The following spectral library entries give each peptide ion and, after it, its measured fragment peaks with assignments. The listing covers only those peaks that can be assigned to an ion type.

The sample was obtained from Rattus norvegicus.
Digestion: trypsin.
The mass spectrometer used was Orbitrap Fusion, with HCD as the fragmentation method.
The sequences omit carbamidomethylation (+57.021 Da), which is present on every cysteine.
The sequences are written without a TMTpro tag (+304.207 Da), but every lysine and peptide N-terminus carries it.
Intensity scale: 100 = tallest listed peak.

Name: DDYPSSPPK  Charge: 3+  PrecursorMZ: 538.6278
> 535.269 [100] [b2]
> 548.374 [82] [y2]
> 698.333 [53] [b3]
> 451.321 [42] [y1]
> 274.690 [34] [y2^2+]
> 136.076 [27] [immonium Y]
> 323.217 [20] [y3^2+]
> 670.338 [17] [a3]
> 645.428 [15] [y3]
> 167.082 [12] [int. PS-H2O]
> 157.098 [12] [int. PS-CO]
> 420.242 [11] [b1]
> 305.215 [11] [whole tag]
> 185.092 [8] [int. PS]
> 864.405 [5] [b5-H2O]
> 951.440 [4] [b6-H2O]
> 392.247 [3] [a1]
> 882.418 [3] [b5]
> 732.459 [2] [y4]
> 854.422 [2] [a5]
> 517.259 [2] [b2-H2O]
> 795.385 [1] [b4]
Estimated confidence: firm, 99%

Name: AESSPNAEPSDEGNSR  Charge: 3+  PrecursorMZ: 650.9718
> 861.371 [100] [y8]
> 679.359 [76] [b4]
> 212.103 [64] [int. PN]
> 562.259 [45] [y5]
> 661.349 [43] [b4-H2O]
> 764.318 [32] [y7]
> 592.327 [29] [b3]
> 433.216 [29] [y4]
> 505.295 [27] [b2]
> 376.252 [25] [b1]
> 175.119 [21] [y1]
> 283.140 [17] [int. PNA]
> 574.316 [13] [b3-H2O]
> 305.215 [13] [whole tag]
> 677.287 [12] [y6]
> 184.108 [11] [int. PN-CO]
> 890.455 [10] [b6]
> 431.189 [10] [y8^2+]
> 167.082 [9] [int. SP-H2O]
> 348.257 [8] [a1]
> 843.359 [8] [y8-H2O]
> 158.093 [8] [y1-NH3]
> 300.119 [7] [int. PSD]
> 157.097 [6] [int. SP-CO]
> 185.093 [6] [int. SP]
> 990.415 [5] [y9]
> 544.248 [5] [y5-H2O]
> 477.300 [5] [a2]
> 1061.451 [5] [y10]
> 961.493 [4] [b7]
> 564.332 [4] [a3]
> 972.405 [4] [y9-H2O]
> 245.125 [4] [y2-NH3]
> 282.109 [4] [int. PSD-H2O]
> 844.346 [4] [y8-NH3]
> 412.183 [4] [int. PNAE]
> 429.163 [3] [int. EPSD]
Estimated confidence: firm, 99%

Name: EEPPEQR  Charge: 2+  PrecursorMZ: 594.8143
> 626.327 [100] [y5]
> 303.178 [51] [y2]
> 563.301 [36] [b2]
> 175.119 [31] [y1]
> 609.300 [26] [y5-NH3]
> 434.258 [21] [b1]
> 286.151 [9] [y2-NH3]
> 535.307 [9] [a2]
> 755.368 [9] [y6]
> 512.248 [8] [y4-NH3]
> 452.215 [7] [int. PPEQ]
> 355.162 [7] [int. PEQ]
> 660.354 [6] [b3]
> 324.156 [6] [int. EPP]
> 227.103 [6] [int. EP]
> 158.093 [5] [y1-NH3]
> 608.316 [4] [y5-H2O]
> 529.274 [4] [y4]
> 305.215 [3] [whole tag]
> 285.167 [2] [y2-H2O]
> 406.262 [2] [a1]
> 157.109 [2] [y1-H2O]
> 545.291 [2] [b2-H2O]
> 737.357 [2] [y6-H2O]
> 886.443 [2] [b5]
> 199.108 [2] [int. EP-CO]
> 209.092 [1] [int. EP-H2O]
Estimated confidence: firm, 99%